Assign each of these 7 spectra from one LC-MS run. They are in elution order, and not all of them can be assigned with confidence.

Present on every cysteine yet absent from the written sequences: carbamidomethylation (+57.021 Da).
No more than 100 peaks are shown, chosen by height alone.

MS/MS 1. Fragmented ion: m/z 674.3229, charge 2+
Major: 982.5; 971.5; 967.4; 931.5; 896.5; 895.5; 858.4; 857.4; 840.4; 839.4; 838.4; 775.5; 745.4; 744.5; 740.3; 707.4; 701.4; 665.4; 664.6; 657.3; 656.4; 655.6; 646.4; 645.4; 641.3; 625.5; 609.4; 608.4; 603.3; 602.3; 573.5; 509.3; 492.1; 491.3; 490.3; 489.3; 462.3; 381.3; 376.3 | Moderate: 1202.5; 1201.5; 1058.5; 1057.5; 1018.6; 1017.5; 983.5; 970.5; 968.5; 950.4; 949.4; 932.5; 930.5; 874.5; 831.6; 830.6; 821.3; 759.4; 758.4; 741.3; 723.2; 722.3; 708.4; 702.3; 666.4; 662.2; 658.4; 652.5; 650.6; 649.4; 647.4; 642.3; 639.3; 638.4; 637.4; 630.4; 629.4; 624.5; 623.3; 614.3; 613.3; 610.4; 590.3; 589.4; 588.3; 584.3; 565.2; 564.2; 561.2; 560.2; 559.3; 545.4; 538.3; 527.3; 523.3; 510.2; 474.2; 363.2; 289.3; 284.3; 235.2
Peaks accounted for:
y(2) +HK	284.3
y(3) +P	381.3
y(4) +Q	509.3
y(5) +V	608.4
y(6) +V	707.4
y(7) +M	838.4
y(8) +G	895.5
y(9) +S	982.5
y(10)²⁺ +Y	573.5
b(5)	510.2
b(6) +M	641.3
b(7) +V	740.3
b(8) +V	839.4
b(9) +Q	967.4
b(11) +PH	1201.5
y(3)-H2O	363.2
b(5)-H2O	492.1
b(6)-H2O	623.3
b(7)-H2O	722.3
b(8)-H2O	821.3
b(9)-H2O	949.4
parent-H2O²⁺	665.4
y(5) M+1	609.4
y(6) M+1	708.4
b(7)-H2O M+1	723.2
b(7) M+1	741.3
b(8) M+1	840.4
y(8) M+1	896.5
b(9) M+1	968.5
y(9) M+1	983.5
b(11) M+1	1202.5
First choice: SDYSGMVVQPHK (0.99)
Matched intensity: 42% | Backbone bonds with an ion: 10 of 11 | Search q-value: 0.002 | Neutral mass: 1346.631 Da | Peptide ends: one end was not made by the enzyme

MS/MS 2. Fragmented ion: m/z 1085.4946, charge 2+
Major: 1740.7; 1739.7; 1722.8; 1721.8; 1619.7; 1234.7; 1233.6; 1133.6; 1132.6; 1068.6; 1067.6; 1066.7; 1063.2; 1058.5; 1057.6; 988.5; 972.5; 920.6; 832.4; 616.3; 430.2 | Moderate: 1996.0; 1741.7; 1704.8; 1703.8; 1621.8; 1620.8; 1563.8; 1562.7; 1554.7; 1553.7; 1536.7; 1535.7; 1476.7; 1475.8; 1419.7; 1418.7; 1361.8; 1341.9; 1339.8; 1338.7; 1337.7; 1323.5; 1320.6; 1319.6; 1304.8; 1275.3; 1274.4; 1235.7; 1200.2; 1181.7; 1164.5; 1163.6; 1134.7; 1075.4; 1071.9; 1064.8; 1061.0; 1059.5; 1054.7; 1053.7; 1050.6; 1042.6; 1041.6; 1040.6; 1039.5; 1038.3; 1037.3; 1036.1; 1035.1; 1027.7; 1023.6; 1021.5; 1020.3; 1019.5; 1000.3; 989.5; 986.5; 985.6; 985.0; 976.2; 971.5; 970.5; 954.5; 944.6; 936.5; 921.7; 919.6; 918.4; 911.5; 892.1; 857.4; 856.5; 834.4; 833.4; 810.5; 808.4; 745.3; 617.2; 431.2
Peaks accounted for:
y(4)	430.2
y(5) +W	616.3
y(6) +E	745.3
y(7) +S	832.4
y(9) +GV	988.5
y(10) +S	1075.4
y(11) +G	1132.6
y(12) +T	1233.6
y(14) +GA	1361.8
y(15) +G	1418.7
y(16) +G	1475.8
y(17) +S	1562.7
y(18) +G	1619.7
y(18)²⁺	810.5
y(19)²⁺ +Y	892.1
y(20)²⁺ +G	920.6
y(21)²⁺ +E	985.0
b(9)	808.4
b(11) +GA	936.5
b(12) +T	1037.3
b(16)	1337.7
b(18) +SE	1553.7
b(19) +W	1739.7
y(9)-H2O	970.5
y(9)-NH3	971.5
b(11)-H2O	918.4
b(12)-H2O	1019.5
b(14)-H2O	1163.6
b(16)-H2O	1319.6
b(18)-H2O	1535.7
b(19)-H2O	1721.8
y(4) M+1	431.2
y(5) M+1	617.2
y(7) M+1	833.4
b(11)-H2O M+1	919.6
y(9) M+1	989.5
b(12)-H2O M+1	1020.3
b(12) M+1	1038.3
y(11) M+1	1133.6
y(12) M+1	1234.7
b(16)-H2O M+1	1320.6
b(16) M+1	1338.7
y(15) M+1	1419.7
y(16) M+1	1476.7
b(18) M+1	1554.7
y(17) M+1	1563.8
y(18) M+1	1620.8
b(19)-H2O M+1	1722.8
b(19) M+1	1740.7
First choice: VTEGYGSGGGATGSGVSEWPSAR isolated at M+1 (0.99)
Matched intensity: 54% | Backbone bonds with an ion: 16 of 22 | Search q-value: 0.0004 | Neutral mass: 2168.975 Da (M+1 peak)

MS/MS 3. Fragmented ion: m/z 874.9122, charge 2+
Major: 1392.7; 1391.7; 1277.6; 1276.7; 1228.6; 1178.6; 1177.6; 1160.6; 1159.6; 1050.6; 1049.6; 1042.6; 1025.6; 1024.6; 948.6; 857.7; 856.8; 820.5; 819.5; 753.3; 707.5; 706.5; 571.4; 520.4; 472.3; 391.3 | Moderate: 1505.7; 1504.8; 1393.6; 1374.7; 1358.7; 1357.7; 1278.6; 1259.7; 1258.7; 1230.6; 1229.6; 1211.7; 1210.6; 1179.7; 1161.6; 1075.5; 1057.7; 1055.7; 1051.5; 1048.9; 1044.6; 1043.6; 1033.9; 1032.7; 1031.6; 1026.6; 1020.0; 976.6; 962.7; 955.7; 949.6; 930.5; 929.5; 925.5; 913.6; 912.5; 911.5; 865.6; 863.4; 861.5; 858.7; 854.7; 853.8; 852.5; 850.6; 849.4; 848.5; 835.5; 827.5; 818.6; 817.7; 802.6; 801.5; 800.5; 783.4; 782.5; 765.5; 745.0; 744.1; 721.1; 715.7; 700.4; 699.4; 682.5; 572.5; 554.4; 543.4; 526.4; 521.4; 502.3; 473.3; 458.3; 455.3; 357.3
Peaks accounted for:
y(3) +SER	391.3
y(4) +E	520.4
y(5) +W	706.5
y(6) +L	819.5
y(7) +E	948.6
y(8) +T	1049.6
y(9) +Q	1177.6
y(10) +V	1276.7
y(11) +D	1391.7
y(12) +L	1504.8
y(12)²⁺	753.3
b(3) +NEL	357.3
b(4) +D	472.3
b(5) +V	571.4
b(6) +Q	699.4
b(7) +T	800.5
b(8) +E	929.5
b(9) +L	1042.6
b(10) +W	1228.6
b(11) +E	1357.7
y(4)-H2O	502.3
y(8)-H2O	1031.6
y(9)-H2O	1159.6
y(9)-NH3	1160.6
y(10)-H2O	1258.7
y(11)-NH3	1374.7
y(12)-H2O²⁺	744.1
b(4)-NH3	455.3
b(5)-NH3	554.4
b(6)-NH3	682.5
b(7)-H2O	782.5
b(8)-H2O	911.5
b(8)-NH3	912.5
b(9)-H2O	1024.6
b(10)-H2O	1210.6
b(10)-NH3	1211.7
a(5)	543.4
parent-H2O²⁺	865.6
b(4) M+1	473.3
y(4) M+1	521.4
b(5) M+1	572.5
b(6) M+1	700.4
y(5) M+1	707.5
y(6) M+1	820.5
b(8)-NH3 M+1	913.6
y(7) M+1	949.6
b(9) M+1	1043.6
y(8) M+1	1050.6
y(9)-NH3 M+1	1161.6
y(9) M+1	1178.6
b(10) M+1	1229.6
y(10) M+1	1277.6
b(11) M+1	1358.7
y(11) M+1	1392.7
y(12) M+1	1505.7
First choice: NELDVQTELWESER isolated at M+1 (0.99)
Matched intensity: 75% | Backbone bonds with an ion: 10 of 13 | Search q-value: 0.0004 | Neutral mass: 1747.810 Da (M+1 peak)

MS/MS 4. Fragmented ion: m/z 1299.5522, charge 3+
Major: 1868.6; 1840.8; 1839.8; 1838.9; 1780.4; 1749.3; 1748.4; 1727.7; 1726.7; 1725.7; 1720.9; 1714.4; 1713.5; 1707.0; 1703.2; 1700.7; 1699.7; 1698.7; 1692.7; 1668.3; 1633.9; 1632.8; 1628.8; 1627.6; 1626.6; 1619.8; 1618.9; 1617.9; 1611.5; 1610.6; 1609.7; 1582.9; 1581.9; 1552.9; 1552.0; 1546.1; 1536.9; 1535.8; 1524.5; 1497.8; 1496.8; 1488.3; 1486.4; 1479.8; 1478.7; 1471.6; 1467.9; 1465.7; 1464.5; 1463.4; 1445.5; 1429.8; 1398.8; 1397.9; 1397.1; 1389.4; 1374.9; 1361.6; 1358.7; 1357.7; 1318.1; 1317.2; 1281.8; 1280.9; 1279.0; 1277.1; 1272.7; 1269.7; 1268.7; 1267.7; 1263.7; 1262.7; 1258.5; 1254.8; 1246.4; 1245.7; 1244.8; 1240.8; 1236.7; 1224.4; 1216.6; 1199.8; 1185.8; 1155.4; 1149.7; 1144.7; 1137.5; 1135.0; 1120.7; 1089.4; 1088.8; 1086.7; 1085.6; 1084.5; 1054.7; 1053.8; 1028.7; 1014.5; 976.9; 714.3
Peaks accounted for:
y(8)	714.3
y(12)	1014.5
y(14) +GN	1185.8
y(16) +GD	1357.7
y(21)²⁺	1028.7
y(23)²⁺ +AL	1120.7
y(25)²⁺ +GT	1199.8
y(32)²⁺	1626.6
b(9)	1137.5
b(15)	1725.7
b(16) +L	1838.9
b(12)-H2O	1478.7
b(32)-H2O²⁺	1703.2
b(12)-H2O M+1	1479.8
b(15) M+1	1726.7
b(16) M+1	1839.8
First choice: QEQQEPYSFEDDGTALYDEQYGDGNGDGATAAAPAGR isolated at M+3 (0.60); QEQQEPYSFEDDGTALYDEQYGDGN[+0.9840]GDGATAAAPAGR isolated at M+2 (0.05)
The 1 Da shift has two readings: isotope or deamidation.
Neutral mass: 3895.635 Da (M+3 peak)

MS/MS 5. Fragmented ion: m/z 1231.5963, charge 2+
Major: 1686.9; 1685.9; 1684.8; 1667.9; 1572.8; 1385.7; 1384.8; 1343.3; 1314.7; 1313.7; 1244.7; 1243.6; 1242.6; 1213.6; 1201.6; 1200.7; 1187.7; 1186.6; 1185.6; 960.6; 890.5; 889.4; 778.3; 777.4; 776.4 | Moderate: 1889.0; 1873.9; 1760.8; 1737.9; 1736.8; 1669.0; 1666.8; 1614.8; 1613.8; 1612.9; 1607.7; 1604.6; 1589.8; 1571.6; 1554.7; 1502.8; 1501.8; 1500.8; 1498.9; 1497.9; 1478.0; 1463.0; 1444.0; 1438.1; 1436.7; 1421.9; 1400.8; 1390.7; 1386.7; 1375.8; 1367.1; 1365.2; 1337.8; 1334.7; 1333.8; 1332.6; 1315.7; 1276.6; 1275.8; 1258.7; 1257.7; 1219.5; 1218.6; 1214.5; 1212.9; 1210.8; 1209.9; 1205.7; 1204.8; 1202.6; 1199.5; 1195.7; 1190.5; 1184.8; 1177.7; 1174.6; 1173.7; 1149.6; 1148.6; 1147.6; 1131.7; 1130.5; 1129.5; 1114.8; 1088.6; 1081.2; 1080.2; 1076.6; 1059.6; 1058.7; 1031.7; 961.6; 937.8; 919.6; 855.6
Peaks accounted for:
y(7)	776.4
y(8) +L	889.4
y(9) +A	960.6
y(10) +A	1031.7
y(11) +G	1088.6
y(12) +P	1185.6
y(13) +G	1242.6
y(14) +A	1313.7
y(15) +A	1384.8
y(16) +L	1497.9
y(17) +D	1612.9
b(10)	1076.6
b(11) +A	1147.6
b(12) +A	1218.6
b(16)	1500.8
b(18) +AL	1684.8
b(11)-H2O	1129.5
b(11)-NH3	1130.5
b(12)-NH3	1201.6
b(17)-NH3	1554.7
b(18)-H2O	1666.8
y(7) M+1	777.4
y(9) M+1	961.6
b(11)-NH3 M+1	1131.7
b(12)-NH3 M+1	1202.6
b(12) M+1	1219.5
y(15) M+1	1385.7
y(16) M+1	1498.9
b(16) M+1	1501.8
First choice: SEGAEVQFDLAAGPGAALPSGSCLR isolated at M+2 (0.99)
Matched intensity: 37% | Backbone bonds with an ion: 11 of 24 | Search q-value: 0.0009 | Neutral mass: 2461.178 Da (M+2 peak)

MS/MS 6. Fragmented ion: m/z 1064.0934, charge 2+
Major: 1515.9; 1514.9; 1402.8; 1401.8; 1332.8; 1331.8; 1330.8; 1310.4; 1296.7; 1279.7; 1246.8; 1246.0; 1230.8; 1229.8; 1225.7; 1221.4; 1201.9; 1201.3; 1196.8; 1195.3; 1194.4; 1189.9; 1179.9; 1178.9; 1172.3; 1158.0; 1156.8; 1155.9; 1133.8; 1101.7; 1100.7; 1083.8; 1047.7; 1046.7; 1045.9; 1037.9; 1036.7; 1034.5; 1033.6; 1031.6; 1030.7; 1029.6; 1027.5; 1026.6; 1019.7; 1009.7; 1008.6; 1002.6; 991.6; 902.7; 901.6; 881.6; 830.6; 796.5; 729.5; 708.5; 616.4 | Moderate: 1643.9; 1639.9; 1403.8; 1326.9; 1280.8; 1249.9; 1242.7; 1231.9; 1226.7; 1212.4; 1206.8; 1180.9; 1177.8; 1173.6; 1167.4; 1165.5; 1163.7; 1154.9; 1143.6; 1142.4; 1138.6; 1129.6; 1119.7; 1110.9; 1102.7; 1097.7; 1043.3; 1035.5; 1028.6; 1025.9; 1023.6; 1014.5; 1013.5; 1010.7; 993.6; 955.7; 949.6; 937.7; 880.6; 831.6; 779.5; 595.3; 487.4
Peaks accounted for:
y(4)	487.4
y(5) +E	616.4
y(6) +L	729.5
y(7) +T	830.6
y(8) +A	901.6
y(9) +Q	1029.6
y(10) +A	1100.7
y(11) +E	1229.8
y(12) +T	1330.8
y(13) +A	1401.8
y(14) +L	1514.9
y(15) +E	1643.9
b(7)	796.5
b(9) +TE	1026.6
b(10) +A	1097.7
b(11) +Q	1225.7
b(12) +A	1296.7
b(15) +TLE	1639.9
b(5)-NH3	595.3
b(6)-NH3	708.5
b(7)-NH3	779.5
b(8)-NH3	880.6
b(9)-H2O	1008.6
b(12)-NH3	1279.7
y(7) M+1	831.6
y(8) M+1	902.7
y(9) M+1	1030.7
y(10) M+1	1101.7
b(11) M+1	1226.7
y(11) M+1	1230.8
b(12)-NH3 M+1	1280.8
y(12) M+1	1331.8
y(13) M+1	1402.8
y(14) M+1	1515.9
First choice: QLQLELATEAQATLELLNK isolated at M+1 (0.99)
Matched intensity: 45% | Backbone bonds with an ion: 12 of 18 | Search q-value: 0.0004 | Neutral mass: 2126.172 Da (M+1 peak)

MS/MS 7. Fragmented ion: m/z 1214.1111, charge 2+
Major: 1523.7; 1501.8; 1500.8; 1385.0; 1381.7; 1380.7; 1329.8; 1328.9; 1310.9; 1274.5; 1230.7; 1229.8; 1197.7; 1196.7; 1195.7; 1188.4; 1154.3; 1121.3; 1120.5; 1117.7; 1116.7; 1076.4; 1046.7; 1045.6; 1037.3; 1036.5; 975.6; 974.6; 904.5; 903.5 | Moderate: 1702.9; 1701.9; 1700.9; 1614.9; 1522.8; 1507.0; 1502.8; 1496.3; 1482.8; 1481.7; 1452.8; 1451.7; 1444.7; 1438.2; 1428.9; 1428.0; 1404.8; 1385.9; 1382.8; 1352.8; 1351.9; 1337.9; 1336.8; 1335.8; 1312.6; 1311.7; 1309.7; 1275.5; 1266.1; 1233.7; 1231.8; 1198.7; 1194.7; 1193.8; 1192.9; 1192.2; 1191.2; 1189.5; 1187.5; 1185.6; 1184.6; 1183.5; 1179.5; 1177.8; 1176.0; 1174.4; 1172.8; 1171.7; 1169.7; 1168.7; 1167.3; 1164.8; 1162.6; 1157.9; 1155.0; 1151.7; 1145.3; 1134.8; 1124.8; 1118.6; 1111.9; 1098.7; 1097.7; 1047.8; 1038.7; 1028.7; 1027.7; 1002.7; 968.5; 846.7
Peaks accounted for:
y(8)	846.7
y(9) +G	903.5
y(10) +A	974.6
y(11) +A	1045.6
y(12) +A	1116.7
y(13) +L	1229.8
y(14) +V	1328.9
y(16) +GD	1500.8
y(18) +SL	1700.9
y(21)²⁺ +PLC	1036.5
y(23)²⁺ +PA	1120.5
b(11)	1097.7
b(12) +V	1196.7
b(13) +L	1309.7
b(14) +A	1380.7
b(16) +AA	1522.8
y(14)-H2O	1310.9
y(9) M+1	904.5
y(11) M+1	1046.7
y(12) M+1	1117.7
b(12) M+1	1197.7
y(14) M+1	1329.8
b(14) M+1	1381.7
First choice: ADPAPLCSLGDVLAAAGEAAEALSR isolated at M+2 (0.99)
Matched intensity: 35% | Backbone bonds with an ion: 11 of 24 | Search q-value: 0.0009 | Neutral mass: 2426.208 Da (M+2 peak)

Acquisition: Origin (species): Chlamydomonas reinhardtii. Sample details: run type: fraction series; material: whole cells; fraction: 50. Enzyme: trypsin. Dissociation method: CID. Fragment tolerance: 0.5 m/z.